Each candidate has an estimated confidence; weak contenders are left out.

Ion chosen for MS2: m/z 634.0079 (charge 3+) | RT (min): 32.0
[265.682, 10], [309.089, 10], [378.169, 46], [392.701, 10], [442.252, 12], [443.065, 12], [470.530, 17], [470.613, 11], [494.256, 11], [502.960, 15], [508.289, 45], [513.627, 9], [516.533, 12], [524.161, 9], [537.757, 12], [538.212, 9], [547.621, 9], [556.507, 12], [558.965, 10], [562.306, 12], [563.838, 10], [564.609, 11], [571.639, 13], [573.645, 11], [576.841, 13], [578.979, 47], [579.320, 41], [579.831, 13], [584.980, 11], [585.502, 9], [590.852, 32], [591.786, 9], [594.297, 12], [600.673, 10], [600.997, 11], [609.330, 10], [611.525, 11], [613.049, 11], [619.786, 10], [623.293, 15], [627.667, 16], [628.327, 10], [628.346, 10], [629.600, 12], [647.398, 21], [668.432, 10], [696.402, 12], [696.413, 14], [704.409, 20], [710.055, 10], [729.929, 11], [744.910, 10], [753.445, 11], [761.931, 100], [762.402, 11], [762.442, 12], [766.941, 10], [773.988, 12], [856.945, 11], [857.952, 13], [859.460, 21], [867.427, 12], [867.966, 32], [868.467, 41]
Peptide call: RRREIENLILNDPDF
Assignment confidence: good, 90%
Formula: C82H134N26O26
Matched intensity: 32%
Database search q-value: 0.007
Order not fixed by the main ion series: R1-I9, P13-D14
Fragment assignments: 378.17 is y3, 590.85 is b9(2+), 647.40 is b10(2+), 704.41 is b11(2+), 761.93 is b12(2+), 867.97 is b14(2+), 859.46 is b14-17(2+), 628.33 is precursor-17(3+), 442.25 is internal RRE, 868.47 is b14(2+)+i

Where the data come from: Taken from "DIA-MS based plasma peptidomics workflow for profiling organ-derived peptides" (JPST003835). Species of origin: Mus musculus. Sample conditions: material: liver; extract: endogenous peptide extract. Proteolytic digestion was not part of the sample preparation. Measurements were performed with timsTOF HT as the instrument.